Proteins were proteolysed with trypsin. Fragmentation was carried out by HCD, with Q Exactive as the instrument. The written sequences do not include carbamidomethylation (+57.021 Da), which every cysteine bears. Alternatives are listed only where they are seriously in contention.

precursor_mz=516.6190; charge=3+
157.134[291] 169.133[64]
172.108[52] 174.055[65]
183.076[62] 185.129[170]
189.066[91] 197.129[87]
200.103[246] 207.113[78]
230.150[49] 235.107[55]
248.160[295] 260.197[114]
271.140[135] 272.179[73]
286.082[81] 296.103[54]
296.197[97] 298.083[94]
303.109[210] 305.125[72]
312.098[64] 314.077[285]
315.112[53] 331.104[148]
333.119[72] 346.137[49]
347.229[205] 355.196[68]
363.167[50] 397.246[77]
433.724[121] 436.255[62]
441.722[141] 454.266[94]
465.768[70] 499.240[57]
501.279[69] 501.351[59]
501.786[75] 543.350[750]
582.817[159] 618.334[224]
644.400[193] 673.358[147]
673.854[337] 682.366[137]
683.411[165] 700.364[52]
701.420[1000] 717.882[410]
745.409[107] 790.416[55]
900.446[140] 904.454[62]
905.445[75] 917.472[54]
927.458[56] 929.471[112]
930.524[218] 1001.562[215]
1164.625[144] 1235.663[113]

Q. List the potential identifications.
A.
- IAQAYAGKEDQLIK, almost certain

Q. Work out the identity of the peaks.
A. 157.134: a2; 185.129: b2; 260.197: y2; 271.140: int(AQA); 363.167: int(QAY); 465.768: y8++; 501.279: y9++; 501.786: y9++ iso1; 582.817: y10++; 673.358: y12-H2O++; 673.854: y12-NH3++; 682.366: y12++; 717.882: y13++; 745.409: y6; 930.524: y8; 1001.562: y9; 1164.625: y10; 1235.663: y11